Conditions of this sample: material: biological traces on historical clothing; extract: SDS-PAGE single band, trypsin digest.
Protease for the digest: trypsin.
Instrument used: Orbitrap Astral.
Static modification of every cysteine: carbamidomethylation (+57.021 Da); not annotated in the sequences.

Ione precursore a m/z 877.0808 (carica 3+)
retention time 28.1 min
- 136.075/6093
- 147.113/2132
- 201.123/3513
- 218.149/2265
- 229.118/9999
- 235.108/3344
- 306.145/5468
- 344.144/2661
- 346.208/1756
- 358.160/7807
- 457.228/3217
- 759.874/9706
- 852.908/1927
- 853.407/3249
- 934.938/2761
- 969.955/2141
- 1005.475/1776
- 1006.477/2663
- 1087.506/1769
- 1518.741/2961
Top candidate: LDEVYAAYADPDADFDKLAAEQAK
Assignment confidence: probable, 90%
Modifications: none
Calculated mass: 2628.2231 Da
Precursor error: -1.0 ppm
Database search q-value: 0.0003
Neutral mass: 2628.221 Da
Order not fixed by the main ion series: L1-D2, A7-Y8, A9-D10, P11-E21
Ion assignments:
- 136.075/6093 Y immonium
- 147.113/2132 y1
- 201.123/3513 a2
- 218.149/2265 y2
- 229.118/9999 b2
- 235.108/3344 internal YA
- 306.145/5468 internal YAA
- 344.144/2661 internal DEV
- 346.208/1756 y3
- 358.160/7807 b3
- 457.228/3217 b4
- 759.874/9706 y14(2+)
- 852.908/1927 y16(2+)
- 853.407/3249 y16(2+) iso1
- 934.938/2761 ?
- 969.955/2141 y18(2+)
- 1005.475/1776 y19(2+)
- 1006.477/2663 ?
- 1087.506/1769 ?
- 1518.741/2961 y14